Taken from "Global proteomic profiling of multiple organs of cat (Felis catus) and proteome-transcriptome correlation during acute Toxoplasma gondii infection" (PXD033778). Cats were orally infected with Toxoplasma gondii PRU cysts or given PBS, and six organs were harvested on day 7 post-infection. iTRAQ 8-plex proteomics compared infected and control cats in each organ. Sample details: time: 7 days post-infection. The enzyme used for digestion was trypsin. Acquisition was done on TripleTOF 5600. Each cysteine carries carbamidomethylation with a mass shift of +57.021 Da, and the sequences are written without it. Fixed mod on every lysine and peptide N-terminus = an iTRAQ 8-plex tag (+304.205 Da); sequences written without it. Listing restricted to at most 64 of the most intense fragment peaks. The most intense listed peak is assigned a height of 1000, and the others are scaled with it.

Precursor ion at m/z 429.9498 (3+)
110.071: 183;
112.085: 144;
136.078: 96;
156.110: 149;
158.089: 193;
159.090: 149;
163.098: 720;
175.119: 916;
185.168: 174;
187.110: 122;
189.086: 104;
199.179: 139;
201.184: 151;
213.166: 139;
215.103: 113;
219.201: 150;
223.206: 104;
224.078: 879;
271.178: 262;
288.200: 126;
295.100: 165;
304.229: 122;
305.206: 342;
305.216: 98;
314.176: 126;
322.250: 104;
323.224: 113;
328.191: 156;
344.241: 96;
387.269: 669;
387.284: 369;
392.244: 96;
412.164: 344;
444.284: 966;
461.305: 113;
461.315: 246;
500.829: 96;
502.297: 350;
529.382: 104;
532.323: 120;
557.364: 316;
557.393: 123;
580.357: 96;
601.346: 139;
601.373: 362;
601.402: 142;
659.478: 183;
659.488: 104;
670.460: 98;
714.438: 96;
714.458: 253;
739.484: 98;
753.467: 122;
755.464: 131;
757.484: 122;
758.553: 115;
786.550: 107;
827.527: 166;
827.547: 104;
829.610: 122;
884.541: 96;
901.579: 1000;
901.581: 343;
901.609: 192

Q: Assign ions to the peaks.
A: imm. R-NH3 at 112.09; y1-NH3 at 158.09; y1 at 175.12; y2-NH3 at 271.18; y2 at 288.20; b3^2 at 344.24; y3 at 387.27; b1 at 461.32; b6^2 at 500.83; y4 at 502.30; b7^2 at 557.36; y5 at 601.37; a3 at 659.49; b3-NH3 at 670.46; y6 at 714.46; a4 at 758.55; b4 at 786.55; y7 at 827.53; b5-NH3 at 884.54; b5 at 901.58

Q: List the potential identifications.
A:
- RLIVDVIR [99%]

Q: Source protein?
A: IQ motif containing GTPase activating protein 1 (IQGAP1, A0ABI7Y4J9), residues 1390 to 1397.

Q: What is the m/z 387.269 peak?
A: The ion observed at m/z 387.269 is y3. It represents the last 3 residues (VIR), charge 1+.

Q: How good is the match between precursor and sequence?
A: The expected m/z is 429.9520, making the error -5.1 ppm.

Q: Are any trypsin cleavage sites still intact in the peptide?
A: 1, after R1.